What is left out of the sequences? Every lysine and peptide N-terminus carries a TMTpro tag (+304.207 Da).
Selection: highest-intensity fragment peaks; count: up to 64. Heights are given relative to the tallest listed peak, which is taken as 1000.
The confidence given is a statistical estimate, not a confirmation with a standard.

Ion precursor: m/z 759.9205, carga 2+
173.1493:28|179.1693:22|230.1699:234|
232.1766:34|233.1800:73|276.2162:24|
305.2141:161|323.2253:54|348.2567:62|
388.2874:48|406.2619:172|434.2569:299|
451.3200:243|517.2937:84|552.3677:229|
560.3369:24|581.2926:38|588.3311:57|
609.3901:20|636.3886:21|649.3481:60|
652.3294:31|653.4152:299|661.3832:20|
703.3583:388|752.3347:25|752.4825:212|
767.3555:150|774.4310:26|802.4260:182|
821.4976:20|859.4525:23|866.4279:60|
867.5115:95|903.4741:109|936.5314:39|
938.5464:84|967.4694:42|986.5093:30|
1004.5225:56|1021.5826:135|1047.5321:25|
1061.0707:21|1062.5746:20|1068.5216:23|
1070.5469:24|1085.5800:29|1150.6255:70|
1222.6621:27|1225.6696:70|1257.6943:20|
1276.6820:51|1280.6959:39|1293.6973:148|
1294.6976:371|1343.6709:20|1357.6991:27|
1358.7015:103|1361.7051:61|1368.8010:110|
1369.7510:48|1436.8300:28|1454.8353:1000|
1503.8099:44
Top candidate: EM[Oxidation]ADVTTK (prob. 99%)
Modifications: oxidation on M2
Precursor mass error: +0.5 ppm
Explained intensity: 50%
Bonds covered: 7 of 7
Species: Mus musculus
Residues the ladder does not order: none
Peak assignments:
  451.32 y1
  552.37 y2
  653.42 y3
  752.48 y4
  867.51 y5
  938.55 y6
  1085.58 y7
  434.26 b1
  581.29 b2
  652.33 b3
  767.36 b4
  866.43 b5
  967.47 b6
  1068.52 b7
  636.39 y3-NH3
  1021.58 y7-CH4SO
  517.29 b2-CH4SO
  588.33 b3-CH4SO
  703.36 b4-CH4SO
  802.43 b5-CH4SO
  903.47 b6-CH4SO
  1004.52 b7-CH4SO
  406.26 a1
  305.21 cleaved tag

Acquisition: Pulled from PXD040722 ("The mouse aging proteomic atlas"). This sample is of Mus musculus origin. Digested with trypsin. Spectra from Orbitrap Fusion Lumos.